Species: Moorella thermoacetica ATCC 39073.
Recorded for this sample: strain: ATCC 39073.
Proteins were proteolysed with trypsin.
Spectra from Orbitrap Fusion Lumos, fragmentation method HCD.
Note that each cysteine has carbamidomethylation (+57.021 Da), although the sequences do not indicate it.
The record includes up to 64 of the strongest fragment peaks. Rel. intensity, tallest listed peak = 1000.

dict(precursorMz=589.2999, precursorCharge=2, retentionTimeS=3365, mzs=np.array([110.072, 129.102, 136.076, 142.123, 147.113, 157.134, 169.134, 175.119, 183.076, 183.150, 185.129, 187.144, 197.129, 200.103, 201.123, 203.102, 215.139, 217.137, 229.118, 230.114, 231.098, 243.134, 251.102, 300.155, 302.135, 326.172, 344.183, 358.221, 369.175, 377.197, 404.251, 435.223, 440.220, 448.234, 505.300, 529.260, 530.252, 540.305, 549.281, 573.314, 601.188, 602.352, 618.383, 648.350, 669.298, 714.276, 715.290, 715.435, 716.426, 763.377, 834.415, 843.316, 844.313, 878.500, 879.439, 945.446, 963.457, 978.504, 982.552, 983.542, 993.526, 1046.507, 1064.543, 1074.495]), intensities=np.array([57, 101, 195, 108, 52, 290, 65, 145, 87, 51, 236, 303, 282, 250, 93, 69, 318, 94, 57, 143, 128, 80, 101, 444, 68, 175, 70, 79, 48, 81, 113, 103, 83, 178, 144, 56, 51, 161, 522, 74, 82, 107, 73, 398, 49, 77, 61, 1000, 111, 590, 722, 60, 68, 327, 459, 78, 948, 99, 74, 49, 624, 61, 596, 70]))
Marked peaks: y1 +R = 175.119, y3 +AM = 377.197, y4 +A = 448.234, y5 +T = 549.281, y6 +V = 648.350, y7 +D = 763.377, y8 +A = 834.415, y9 +E = 963.457, b2 +LT = 215.139, b3 +E = 344.183, y9-H2O = 945.446, b2-H2O = 197.129, b3-H2O = 326.172, a2 = 187.144, internal TEA = 302.135
Match: LTEADVTAAMR [very strong]
Chemical formula: C48H84N14O18S
Calculated monoisotopic mass: 1176.5809 Da
Error: +3.7 ppm
Bonds covered: 8 of 10
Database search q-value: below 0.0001
Likely also present: IADYPLTSGLK (2+), giving y1 = 147.113, b2 = 185.129, b3 = 300.155, y4 = 404.251, y5 = 505.300, y6 = 618.383, y7 = 715.435, y8 = 878.500, y9 = 993.526